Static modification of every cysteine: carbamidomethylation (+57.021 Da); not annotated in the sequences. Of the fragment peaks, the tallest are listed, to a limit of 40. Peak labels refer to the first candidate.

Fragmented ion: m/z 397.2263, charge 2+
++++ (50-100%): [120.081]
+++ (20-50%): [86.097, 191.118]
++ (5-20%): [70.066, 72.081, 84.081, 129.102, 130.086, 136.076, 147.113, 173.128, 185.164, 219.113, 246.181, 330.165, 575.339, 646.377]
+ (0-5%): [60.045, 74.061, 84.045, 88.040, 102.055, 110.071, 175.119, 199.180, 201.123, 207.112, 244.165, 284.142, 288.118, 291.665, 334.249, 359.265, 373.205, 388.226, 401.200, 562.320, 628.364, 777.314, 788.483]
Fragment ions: y1 147.113, y2 246.181, y3 359.265, y5 575.339, y6 646.377, b2 219.113, y1-H2O 129.102, y1-NH3 130.086, y6-H2O 628.364, a2 191.118, int ATD 288.118, int TDL 330.165, int ATDL 401.200, immonium V 72.081, immonium T 74.061, immonium K-NH3 84.081, immonium L/I 86.097, immonium D 88.040, immonium F 120.081
Possible identities:
1. FATDLVK (very high)
Modifications: none | Chemical formula: C37H60N8O11 | Calculated monoisotopic mass: 792.4382 Da | Error: -0.1 ppm | Intensity explained: 78% | Cleavages seen: 5 of 6 | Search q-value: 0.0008

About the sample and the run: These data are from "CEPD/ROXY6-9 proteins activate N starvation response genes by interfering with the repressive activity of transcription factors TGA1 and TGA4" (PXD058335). The sample derives from Arabidopsis thaliana. Recorded for this sample: strain: Col-0; material: root; treatment: biotin 150 µM, 1 h; extract: streptavidin pull-down of biotinylated proteins. Protease: trypsin. MS instrument: Q Exactive HF. Fragment peaks have been charge-reduced to 1+ wherever their charge could be determined.